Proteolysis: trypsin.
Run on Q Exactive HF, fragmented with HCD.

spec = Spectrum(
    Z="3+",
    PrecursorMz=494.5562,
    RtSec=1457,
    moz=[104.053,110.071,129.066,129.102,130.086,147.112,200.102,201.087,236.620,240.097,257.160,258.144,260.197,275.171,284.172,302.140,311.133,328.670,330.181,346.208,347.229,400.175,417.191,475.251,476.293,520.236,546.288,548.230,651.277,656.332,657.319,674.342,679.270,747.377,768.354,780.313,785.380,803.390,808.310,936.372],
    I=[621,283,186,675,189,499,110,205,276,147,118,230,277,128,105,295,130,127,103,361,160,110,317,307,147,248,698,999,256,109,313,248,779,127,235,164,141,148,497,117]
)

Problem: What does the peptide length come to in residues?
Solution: It has 12 residues.

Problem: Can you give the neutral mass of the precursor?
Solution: 1480.647 Da, from (m/z − 1.00728) × 3.

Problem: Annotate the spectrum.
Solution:
- immonium M, 104.053
- y1-H2O, 129.102
- y1-NH3, 130.086
- y1, 147.112
- internal QA, 200.102
- internal AE, 201.087
- y2-H2O, 257.160
- y2-NH3, 258.144
- y2, 275.171
- y6-H2O++, 328.670
- y3, 346.208
- b3, 417.191
- y4, 475.251
- a4, 520.236
- y5, 546.288
- b4, 548.230
- a5, 651.277
- y6-H2O, 656.332
- y6-NH3, 657.319
- y6, 674.342
- b5, 679.270
- a6, 780.313
- y7-H2O, 785.380
- y7, 803.390
- b6, 808.310
- b7, 936.372

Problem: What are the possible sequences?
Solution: MREMMEQAEAQK (0.99)

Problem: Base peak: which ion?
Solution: mz=548.230; ion=b4; description=the first 4 residues (MREM), charge 1+